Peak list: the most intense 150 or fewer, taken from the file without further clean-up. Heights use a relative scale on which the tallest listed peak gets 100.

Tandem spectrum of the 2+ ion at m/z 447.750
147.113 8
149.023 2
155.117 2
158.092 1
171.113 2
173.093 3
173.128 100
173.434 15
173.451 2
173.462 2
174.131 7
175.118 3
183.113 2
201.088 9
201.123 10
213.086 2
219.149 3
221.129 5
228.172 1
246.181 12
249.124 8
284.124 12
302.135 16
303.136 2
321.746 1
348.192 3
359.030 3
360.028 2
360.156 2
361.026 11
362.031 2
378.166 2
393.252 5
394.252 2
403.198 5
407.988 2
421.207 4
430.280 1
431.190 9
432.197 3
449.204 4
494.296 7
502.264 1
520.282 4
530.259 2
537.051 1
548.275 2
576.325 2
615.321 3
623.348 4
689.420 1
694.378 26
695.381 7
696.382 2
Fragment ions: 147.113: y1 | 246.181: y2 | 393.252: y3 | 494.296: y4 | 623.348: y5 | 694.378: y6 | 201.123: b2 | 228.172: y2-H2O | 183.113: b2-H2O | 173.128: a2 | 171.113: int. VA | 173.093: int. AE-CO | 201.088: int. AE | 221.129: int. TF-CO | 249.124: int. TF | 284.124: int. AET-H2O | 302.135: int. AET | 348.192: int. TFV | 360.156: int. ETF-H2O | 378.166: int. ETF | 449.204: int. AETF | 303.136: int. AET 13C | 394.252: y3 13C | 695.381: y6 13C | 696.382: y6 13C2
ID: TVAETFVK
ID confidence: 0.99
Formula: C41H67N9O13
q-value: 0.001
Species: Clostridioides difficile
Measured neutral mass: 893.485 Da

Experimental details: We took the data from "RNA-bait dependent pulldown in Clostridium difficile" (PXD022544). Sample from Clostridioides difficile 630. Sample details: strain: 630; material: cell lysate; extract: RNA-bait pull-down eluate (streptavidin beads). Protease used: trypsin. Setup: Orbitrap Fusion, HCD.